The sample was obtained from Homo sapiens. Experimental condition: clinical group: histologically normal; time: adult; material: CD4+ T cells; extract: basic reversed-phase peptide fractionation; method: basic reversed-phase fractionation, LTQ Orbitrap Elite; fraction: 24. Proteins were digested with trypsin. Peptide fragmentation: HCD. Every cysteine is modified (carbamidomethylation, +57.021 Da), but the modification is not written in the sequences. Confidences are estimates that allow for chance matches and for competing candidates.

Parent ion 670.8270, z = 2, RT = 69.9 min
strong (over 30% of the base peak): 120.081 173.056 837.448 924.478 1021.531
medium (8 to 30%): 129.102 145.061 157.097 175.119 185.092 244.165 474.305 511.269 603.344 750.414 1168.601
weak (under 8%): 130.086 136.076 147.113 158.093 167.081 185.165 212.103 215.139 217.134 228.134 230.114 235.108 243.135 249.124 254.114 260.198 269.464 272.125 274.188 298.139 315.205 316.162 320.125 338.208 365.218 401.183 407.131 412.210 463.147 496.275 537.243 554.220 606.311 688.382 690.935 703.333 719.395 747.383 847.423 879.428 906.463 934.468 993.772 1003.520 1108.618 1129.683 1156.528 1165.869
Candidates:
1. [Carbamyl]-EFPSSFESLVR [very high]
Modifications: carbamylation on the N-terminus
Elemental formula: C60H89N15O20
Theoretical neutral mass: 1339.6408 Da
Precursor error: -1.0 ppm
Intensity explained: 71%
Bond coverage: 9 of 10
Stretches of unproven order: S8-L9
Peak labels: 120.081: immonium F, 145.061: a1, 157.097: int(PS-CO), 158.093: y1-NH3, 167.081: int(PS-H2O), 173.056: b1, 175.119: y1, 185.092: int(PS), 235.108: int(SF), 254.114: int(PSS-H2O), 272.125: int(PSS), 274.188: y2, 320.125: b2, 474.305: y4, 511.269: y9++, 603.344: y5, 750.414: y6, 837.448: y7, 906.463: y8-H2O, 924.478: y8, 1003.520: y9-H2O, 1021.531: y9, 1168.601: y10